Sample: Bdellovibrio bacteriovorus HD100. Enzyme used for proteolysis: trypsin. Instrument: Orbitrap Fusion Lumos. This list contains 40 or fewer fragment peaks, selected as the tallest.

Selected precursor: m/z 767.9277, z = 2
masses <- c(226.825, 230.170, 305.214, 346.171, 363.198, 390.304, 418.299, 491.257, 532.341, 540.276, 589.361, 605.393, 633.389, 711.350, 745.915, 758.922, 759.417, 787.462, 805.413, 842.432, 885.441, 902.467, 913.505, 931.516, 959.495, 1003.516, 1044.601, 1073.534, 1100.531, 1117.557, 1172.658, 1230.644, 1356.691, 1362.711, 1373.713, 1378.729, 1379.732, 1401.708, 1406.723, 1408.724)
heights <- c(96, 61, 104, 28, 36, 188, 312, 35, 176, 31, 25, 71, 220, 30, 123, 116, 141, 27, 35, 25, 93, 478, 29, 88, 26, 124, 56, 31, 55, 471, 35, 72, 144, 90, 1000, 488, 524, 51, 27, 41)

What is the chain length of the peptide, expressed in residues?
Residues: 12.

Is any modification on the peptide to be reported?
Yes. To report: a TMTpro tag on the N-terminus.

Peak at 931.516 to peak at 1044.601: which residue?
The observed gap, 113.085, agrees with the residue mass of leucine or isoleucine (L/I), 113.084.

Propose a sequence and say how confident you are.
(tmtpro)-INTPGGSLQSTR (99%)

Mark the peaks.
* 902.467 = y9
* 1117.557 = y11
* 418.299 = b1
* 633.389 = b3
* 390.304 = a1
* 532.341 = b2
* 759.417 = prec-NH3 2+
* 1003.516 = y10
* 758.922 = prec-H2O 2+
* 305.214 = tag ion
* 885.441 = y9-NH3
* 931.516 = b7
* 605.393 = a3
* 1044.601 = b8
* 1100.531 = y11-NH3
* 363.198 = y3
* 491.257 = y4
* 805.413 = y8
* 1172.658 = b9
* 540.276 = PGGSLQ internal
* 913.505 = b7-H2O
* 346.171 = y3-NH3
* 787.462 = b5

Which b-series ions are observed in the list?
b1, b2, b3, b5, b7, b8 and b9.

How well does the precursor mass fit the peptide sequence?
Expected m/z 767.9291; deviation -1.8 ppm.

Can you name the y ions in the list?
y3, y4, y8, y9, y10 and y11.

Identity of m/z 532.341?
m/z 532.341 = b2; the first 2 residues (IN), charge 1+.